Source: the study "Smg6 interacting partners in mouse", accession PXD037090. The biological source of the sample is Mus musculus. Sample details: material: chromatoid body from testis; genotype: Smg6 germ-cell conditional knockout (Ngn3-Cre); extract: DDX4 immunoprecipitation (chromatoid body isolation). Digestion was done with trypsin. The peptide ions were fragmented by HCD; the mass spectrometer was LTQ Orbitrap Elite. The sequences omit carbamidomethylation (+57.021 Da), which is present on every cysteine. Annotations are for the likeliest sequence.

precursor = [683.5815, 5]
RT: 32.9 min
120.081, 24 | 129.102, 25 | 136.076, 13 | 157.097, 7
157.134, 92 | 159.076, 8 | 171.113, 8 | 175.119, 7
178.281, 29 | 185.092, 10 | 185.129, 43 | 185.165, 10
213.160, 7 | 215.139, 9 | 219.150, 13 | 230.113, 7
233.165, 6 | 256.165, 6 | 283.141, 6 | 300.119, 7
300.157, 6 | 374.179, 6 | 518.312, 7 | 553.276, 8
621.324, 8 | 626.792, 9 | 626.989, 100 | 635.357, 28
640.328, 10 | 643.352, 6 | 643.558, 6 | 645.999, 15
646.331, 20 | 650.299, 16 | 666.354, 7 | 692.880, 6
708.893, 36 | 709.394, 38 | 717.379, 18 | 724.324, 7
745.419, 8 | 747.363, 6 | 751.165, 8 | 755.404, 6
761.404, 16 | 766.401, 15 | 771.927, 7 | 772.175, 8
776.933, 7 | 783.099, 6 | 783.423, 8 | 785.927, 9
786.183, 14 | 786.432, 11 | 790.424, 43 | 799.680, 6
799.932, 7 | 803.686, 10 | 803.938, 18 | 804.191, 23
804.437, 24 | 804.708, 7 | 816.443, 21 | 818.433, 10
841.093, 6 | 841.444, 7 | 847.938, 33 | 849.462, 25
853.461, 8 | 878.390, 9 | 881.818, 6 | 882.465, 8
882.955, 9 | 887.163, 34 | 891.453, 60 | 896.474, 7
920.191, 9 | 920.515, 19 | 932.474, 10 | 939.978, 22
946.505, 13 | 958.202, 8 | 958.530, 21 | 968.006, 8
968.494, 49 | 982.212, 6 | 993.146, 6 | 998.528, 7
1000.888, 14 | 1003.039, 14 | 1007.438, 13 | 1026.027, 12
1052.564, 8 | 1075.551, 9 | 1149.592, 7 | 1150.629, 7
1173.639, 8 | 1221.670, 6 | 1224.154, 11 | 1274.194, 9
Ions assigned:
* 175.119 = y1 +R
* 518.312 = y4 +MLV
* 1150.629 = y9
* 1221.670 = y10 +A
* 692.880 = y11^2 +Y
* 761.404 = y12^2 +H
* 853.461 = y14^2 +AL
* 1003.039 = y17^2 +ADI
* 1052.564 = y18^2 +V
* 1173.639 = y21^2 +GGK
* 1224.154 = y22^2 +T
* 816.443 = y22^3
* 849.462 = y23^3 +V
* 887.163 = y24^3 +I
* 920.191 = y25^3 +V
* 958.202 = y26^3 +N
* 1000.888 = y28^3 +GA
* 185.129 = b2 +AI
* 256.165 = b3 +A
* 755.404 = b9
* 157.134 = a2
* 230.113 = internal AGT
* 300.157 = internal ADI
* 136.076 = immonium Y
* 958.530 = y26^3 iso1
Sequence: AIAGTGANVIVTGGKVADIALHYANKYNIMLVR 0.99
Modifications: none
Elemental formula: C153H253N43O43S
Theoretical neutral mass: 3412.8653 Da
Neutral mass: 3412.871 Da
Stretches of unproven order: A1-I2, G4-T5, G6-A7, G13-K15, A17-I19, A20-L21, N25-I29, M30-V32
Further peaks fit a co-eluting peptide: KFMQDPMEIFVDDETKLTLHGLQQYYVK (5+, m/z 684.14): b5 650.299, b7 878.390, y8 998.528, b8 1007.438